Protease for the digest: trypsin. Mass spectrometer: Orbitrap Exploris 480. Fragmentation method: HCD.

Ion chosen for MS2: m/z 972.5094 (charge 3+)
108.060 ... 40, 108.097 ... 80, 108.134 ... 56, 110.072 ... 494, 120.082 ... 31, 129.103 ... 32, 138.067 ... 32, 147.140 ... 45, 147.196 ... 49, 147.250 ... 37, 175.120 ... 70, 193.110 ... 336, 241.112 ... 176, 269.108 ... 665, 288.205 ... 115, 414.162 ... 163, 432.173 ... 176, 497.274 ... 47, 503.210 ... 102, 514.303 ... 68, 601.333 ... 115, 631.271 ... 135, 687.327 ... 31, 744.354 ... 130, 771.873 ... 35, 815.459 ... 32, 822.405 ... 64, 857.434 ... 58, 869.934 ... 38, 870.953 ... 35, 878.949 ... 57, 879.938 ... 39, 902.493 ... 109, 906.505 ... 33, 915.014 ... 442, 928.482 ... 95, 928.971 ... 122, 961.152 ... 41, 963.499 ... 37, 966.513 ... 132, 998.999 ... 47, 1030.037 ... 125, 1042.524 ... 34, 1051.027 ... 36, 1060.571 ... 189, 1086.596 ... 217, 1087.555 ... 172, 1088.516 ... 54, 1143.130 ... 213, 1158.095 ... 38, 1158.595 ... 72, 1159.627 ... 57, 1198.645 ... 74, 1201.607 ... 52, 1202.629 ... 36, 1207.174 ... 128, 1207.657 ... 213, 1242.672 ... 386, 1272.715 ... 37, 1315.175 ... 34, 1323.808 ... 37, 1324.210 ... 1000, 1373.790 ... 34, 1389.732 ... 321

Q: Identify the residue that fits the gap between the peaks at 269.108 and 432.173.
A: The separation is 163.065, consistent with tyrosine (Y) at residue mass 163.063.

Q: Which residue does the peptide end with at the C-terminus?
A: Arginine [R].

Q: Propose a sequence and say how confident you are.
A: HMYAQIIDDERGITLVSASTLSPELR
Match confidence: 99%

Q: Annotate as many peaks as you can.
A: {"110.072": "immonium H", "175.120": "y1", "241.112": "a2", "269.108": "b2", "288.205": "y2", "414.162": "b3-H2O", "432.173": "b3", "497.274": "y4-NH3", "503.210": "b4", "514.303": "y4", "601.333": "y5", "631.271": "b5", "744.354": "b6", "771.873": "b13++", "815.459": "y7", "822.405": "b14++", "857.434": "b7", "869.934": "b15-H2O++", "878.949": "b15++", "902.493": "y8", "906.505": "y17-NH3++", "915.014": "y17++", "928.482": "b16++", "966.513": "precursor-H2O+++", "998.999": "b18-NH3++", "1030.037": "y19++", "1042.524": "b19-NH3++", "1051.027": "b19++", "1060.571": "y10", "1086.596": "y20++", "1143.130": "y21++", "1158.095": "b21++", "1158.595": "b21++ iso1", "1159.627": "y11", "1198.645": "y22-NH3++", "1201.607": "b22++", "1207.174": "y22++", "1242.672": "y23++", "1272.715": "y12", "1324.210": "y24++", "1373.790": "y13", "1389.732": "y25++"}

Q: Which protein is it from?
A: Large ribosomal subunit protein uL18 (rplR, A0A1M6G9C2, Desulfofundulus thermosubterraneus), residues 39 to 64.

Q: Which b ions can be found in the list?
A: b2, b3, b4, b5, b6, b7, b13, b14, b15, b16, b19, b21 and b22.

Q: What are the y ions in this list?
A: y1, y2, y4, y5, y7, y8, y10, y11, y12, y13, y17, y19, y20, y21, y22, y23, y24 and y25.

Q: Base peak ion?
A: m/z 1324.210 is due to y24++, that is, the last 24 residues (YAQIIDDERGITLVSASTLSPELR), charge 2+.